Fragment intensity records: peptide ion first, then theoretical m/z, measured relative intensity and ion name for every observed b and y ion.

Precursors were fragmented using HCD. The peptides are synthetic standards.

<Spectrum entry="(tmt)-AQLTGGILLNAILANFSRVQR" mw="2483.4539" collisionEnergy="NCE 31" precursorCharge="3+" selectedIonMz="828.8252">
<mz>175.1190 301.2073 429.2659 542.3500 757.4406 870.5247 921.5391 972.0629 983.6087 1028.6050 1091.6490 1092.6342 1155.6783</mz>
<ab>60.0 40.0 40.0 20.0 20.0 60.0 40.0 60.0 60.0 60.0 20.0 100.0 100.0</ab>
<ann>"y1" "b1" "b2" "b3" "b6" "b7" "y17²⁺" "y18²⁺" "b8" "y19²⁺" "b19²⁺" "y20²⁺" "b20²⁺"</ann>
</Spectrum>

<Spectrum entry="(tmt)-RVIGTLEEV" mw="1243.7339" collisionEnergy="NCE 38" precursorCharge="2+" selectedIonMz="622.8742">
<mz>118.0863 247.1288 328.2263 376.1714 378.7501 386.2713 435.2921 485.3397 499.8134 564.3347 598.4238 655.4453 756.4929 869.5770 998.6196 1127.6622</mz>
<ab>16.0 4.0 4.0 1.0 22.0 8.0 25.0 4.0 100.0 64.0 4.0 3.0 12.0 12.0 17.0 4.0</ab>
<ann>"y1" "y2" "b4²⁺" "y3" "b5²⁺" "b1" "b6²⁺" "b2" "b7²⁺" "b8²⁺" "b3" "b4" "b5" "b6" "b7" "b8"</ann>
</Spectrum>

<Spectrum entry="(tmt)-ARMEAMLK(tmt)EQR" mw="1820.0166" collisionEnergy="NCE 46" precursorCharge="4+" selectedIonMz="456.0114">
<mz>175.1190 229.1579 294.6781 301.2073 303.1775 345.2057 359.1994 394.7180 432.2201 451.7847 457.3084 460.2382 463.9419 516.7802 517.3049 552.8235 588.3489 617.3448 682.8650 717.3915 788.4286 919.4691 1032.5532</mz>
<ab>100.0 43.9 3.3 38.5 93.4 56.1 63.7 33.0 22.0 9.9 4.4 35.2 5.5 11.0 12.1 11.0 3.3 11.0 6.6 14.3 15.4 16.5 8.8</ab>
<ann>"y1" "b2²⁺" "b3²⁺" "b1" "y2" "y6³⁺" "b4²⁺" "b5²⁺" "y3" "y5²⁺" "b2" "b6²⁺" "b8³⁺" "b7²⁺" "y6²⁺" "y7²⁺" "b3" "y8²⁺" "y9²⁺" "b4" "b5" "b6" "b7"</ann>
</Spectrum>

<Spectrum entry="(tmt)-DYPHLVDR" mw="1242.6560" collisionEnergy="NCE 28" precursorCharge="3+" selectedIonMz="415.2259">
<mz>175.1190 251.6528 290.1459 320.1823 345.1971 368.7086 371.6897 389.2143 428.2318 450.2403 477.7660 502.2984 508.2605 535.2794 605.3132 639.3573 736.4100 742.3721</mz>
<ab>36.0 2.0 7.0 22.0 32.0 17.0 100.0 60.0 14.0 9.0 2.0 73.0 78.0 7.0 16.0 13.0 2.0 4.0</ab>
<ann>"y1" "y4²⁺" "y2" "y5²⁺" "b1" "y6²⁺" "b4²⁺" "y3" "b5²⁺" "y7²⁺" "b6²⁺" "y4" "b2" "b7²⁺" "b3" "y5" "y6" "b4"</ann>
</Spectrum>

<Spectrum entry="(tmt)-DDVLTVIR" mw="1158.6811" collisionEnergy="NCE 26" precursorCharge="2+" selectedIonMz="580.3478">
<mz>175.1190 288.2030 345.1971 387.2714 460.2241 601.4032 672.3766 700.4716 773.4243 815.4985 872.4927 985.5767</mz>
<ab>100.0 53.0 25.0 6.0 75.0 9.0 19.0 76.0 32.0 19.0 91.0 59.0</ab>
<ann>"y1" "y2" "b1" "y3" "b2" "y5" "b4" "y6" "b5" "y7" "b6" "b7"</ann>
</Spectrum>

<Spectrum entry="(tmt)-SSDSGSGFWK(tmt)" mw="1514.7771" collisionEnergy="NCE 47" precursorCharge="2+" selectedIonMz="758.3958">
<mz>317.2022 376.2757 404.2343 519.2612 562.3550 606.2932 663.3147 709.4235 750.3467 766.4449 807.3682 910.4984 954.4366 1112.5574</mz>
<ab>47.0 66.0 23.0 100.0 37.0 17.0 19.0 6.0 24.0 5.0 36.0 4.0 9.0 4.0</ab>
<ann>"b1" "y1" "b2" "b3" "y2" "b4" "b5" "y3" "b6" "y4" "b7" "y6" "b8" "y8"</ann>
</Spectrum>

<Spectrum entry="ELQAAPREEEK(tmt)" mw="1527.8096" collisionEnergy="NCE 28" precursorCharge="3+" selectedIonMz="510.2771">
<mz>243.1339 371.1925 376.2757 442.2296 460.2560 505.3183 508.7823 513.2667 544.3009 579.8195 643.8488</mz>
<ab>5.0 3.0 4.0 2.0 3.0 2.0 94.0 1.0 55.0 100.0 64.0</ab>
<ann>"b2" "b3" "y1" "b4" "y5²⁺" "y2" "y6²⁺" "b5" "y7²⁺" "y8²⁺" "y9²⁺"</ann>
</Spectrum>

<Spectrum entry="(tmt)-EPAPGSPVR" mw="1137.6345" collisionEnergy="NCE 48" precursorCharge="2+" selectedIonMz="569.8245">
<mz>175.1190 274.1874 306.6768 359.2128 371.2401 456.2656 458.2722 515.2936 527.3027 612.3464 624.3555 681.3769 683.3835 768.4089 780.4363</mz>
<ab>96.0 3.0 6.0 100.0 23.0 27.0 7.0 8.0 66.0 36.0 3.0 22.0 7.0 20.0 91.0</ab>
<ann>"y1" "y2" "y6²⁺" "b1" "y3" "b2" "y4" "y5" "b3" "y6" "b4" "b5" "y7" "b6" "y8"</ann>
</Spectrum>

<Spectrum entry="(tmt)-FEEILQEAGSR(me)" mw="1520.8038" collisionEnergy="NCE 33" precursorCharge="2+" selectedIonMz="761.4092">
<mz>189.1346 276.1666 333.1881 377.2386 404.2252 506.2812 533.2678 635.3238 661.3264 748.4079 774.4105 861.4919 887.4945 989.5505 1016.5371 1118.5931 1145.5797 1189.6302 1246.6517 1333.6837</mz>
<ab>63.0 7.0 18.0 70.0 97.0 61.0 17.0 100.0 32.0 99.0 43.0 67.0 45.0 37.0 42.0 47.0 48.0 22.0 14.0 13.0</ab>
<ann>"y1" "y2" "y3" "b1" "y4" "b2" "y5" "b3" "y6" "b4" "y7" "b5" "y8" "b6" "y9" "b7" "y10" "b8" "b9" "b10"</ann>
</Spectrum>

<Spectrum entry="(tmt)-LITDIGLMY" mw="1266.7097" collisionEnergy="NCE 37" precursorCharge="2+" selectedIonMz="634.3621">
<mz>182.0812 313.1216 343.2543 456.3383 557.3860 672.4130 785.4970 842.5185 955.6025</mz>
<ab>7.0 8.0 7.0 8.0 4.0 50.0 12.0 100.0 23.0</ab>
<ann>"y1" "y2" "b1" "b2" "b3" "b4" "b5" "b6" "b7"</ann>
</Spectrum>

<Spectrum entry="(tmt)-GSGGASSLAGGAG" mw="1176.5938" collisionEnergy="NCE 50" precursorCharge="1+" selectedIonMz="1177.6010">
<mz>147.0764 204.0979 287.1917 374.2237 431.2452 488.2666 559.3038 646.3358 733.3678</mz>
<ab>7.0 2.0 65.0 50.0 60.0 100.0 55.0 34.0 8.0</ab>
<ann>"y2" "y3" "b1" "b2" "b3" "b4" "b5" "b6" "b7"</ann>
</Spectrum>

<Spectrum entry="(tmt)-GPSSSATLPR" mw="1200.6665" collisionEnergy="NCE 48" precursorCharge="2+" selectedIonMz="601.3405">
<mz>175.1190 272.1717 287.1917 384.2444 385.2558 471.2765 486.3035 557.3406 558.3085 644.3726 645.3405 716.3776 731.4046 817.4253 818.4366 915.4894 930.5094 1027.5621</mz>
<ab>100.0 98.8 63.4 6.1 23.2 20.7 11.0 11.0 35.4 12.2 70.8 82.9 9.8 54.9 25.6 12.2 6.1 9.8</ab>
<ann>"y1" "y2" "b1" "b2" "y3" "b3" "y4" "y5" "b4" "y6" "b5" "b6" "y7" "b7" "y8" "y9" "b8" "b9"</ann>
</Spectrum>

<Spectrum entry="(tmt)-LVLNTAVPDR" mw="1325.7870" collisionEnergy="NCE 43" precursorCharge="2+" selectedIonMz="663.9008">
<mz>175.1190 290.1459 343.2543 387.1987 442.3227 486.2671 555.4067 557.3042 658.3519 669.4497 770.4974 772.3948 841.5345 885.4789 940.6029 984.5472 1152.6826</mz>
<ab>100.0 2.0 71.0 35.0 51.0 6.0 26.0 7.0 6.0 26.0 22.0 9.0 21.0 12.0 5.0 14.0 4.0</ab>
<ann>"y1" "y2" "b1" "y3" "b2" "y4" "b3" "y5" "y6" "b4" "b5" "y7" "b6" "y8" "b7" "y9" "b9"</ann>
</Spectrum>

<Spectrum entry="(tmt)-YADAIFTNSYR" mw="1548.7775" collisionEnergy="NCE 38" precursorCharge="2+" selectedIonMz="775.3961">
<mz>175.1190 338.1823 393.2336 425.2143 464.2707 539.2573 579.2976 640.3049 650.3347 763.4188 787.3734 900.4574 910.4872 971.4945 1011.5349 1086.5215 1125.5778 1157.5586 1212.6099</mz>
<ab>48.0 13.0 39.0 8.0 17.0 9.0 100.0 9.0 65.0 74.0 18.0 8.0 23.0 84.0 7.0 15.0 5.0 25.0 4.0</ab>
<ann>"y1" "y2" "b1" "y3" "b2" "y4" "b3" "y5" "b4" "b5" "y6" "y7" "b6" "y8" "b7" "y9" "b8" "y10" "b9"</ann>
</Spectrum>